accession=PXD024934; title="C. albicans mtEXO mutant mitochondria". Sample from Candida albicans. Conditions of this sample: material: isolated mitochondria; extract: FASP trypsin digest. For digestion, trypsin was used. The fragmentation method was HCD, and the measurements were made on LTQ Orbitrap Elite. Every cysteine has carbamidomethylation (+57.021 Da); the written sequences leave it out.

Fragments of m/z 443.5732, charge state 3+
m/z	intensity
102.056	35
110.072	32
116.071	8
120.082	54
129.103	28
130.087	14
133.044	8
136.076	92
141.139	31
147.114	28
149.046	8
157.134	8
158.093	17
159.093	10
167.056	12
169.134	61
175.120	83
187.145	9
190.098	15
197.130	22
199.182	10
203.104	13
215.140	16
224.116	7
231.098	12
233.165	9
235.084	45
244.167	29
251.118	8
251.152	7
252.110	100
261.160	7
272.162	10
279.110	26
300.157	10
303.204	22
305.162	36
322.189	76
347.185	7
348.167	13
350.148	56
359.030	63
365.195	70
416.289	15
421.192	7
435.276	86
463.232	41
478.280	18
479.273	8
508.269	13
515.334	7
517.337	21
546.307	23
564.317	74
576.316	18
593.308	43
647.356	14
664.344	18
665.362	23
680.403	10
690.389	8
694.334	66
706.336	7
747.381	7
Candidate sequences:
1. NHLLDATEIFR	0.99
Monoisotopic mass: 1327.6884 Da
Bonds covered: 9 of 10
Taxon: Candida albicans
Measured neutral mass: 1327.698 Da
Order not shown by the fragments: N1-H2
Fragment assignments:
immonium E 102.06
immonium H 110.07
immonium F 120.08
y1-NH3 158.09
y1 175.12
internal TE-CO 203.10
a2 224.12
internal TE 231.10
internal IF-CO 233.17
b2-NH3 235.08
internal HL 251.15
b2 252.11
internal IF 261.16
internal LDA 300.16
y2-NH3 305.16
y2 322.19
b3-H2O 347.19
b3-NH3 348.17
b3 365.20
y3 435.28
b4 478.28
y4-H2O 546.31
y4 564.32
b5 593.31
y5-H2O 647.36
b6 664.34
y5 665.36
b7-H2O 747.38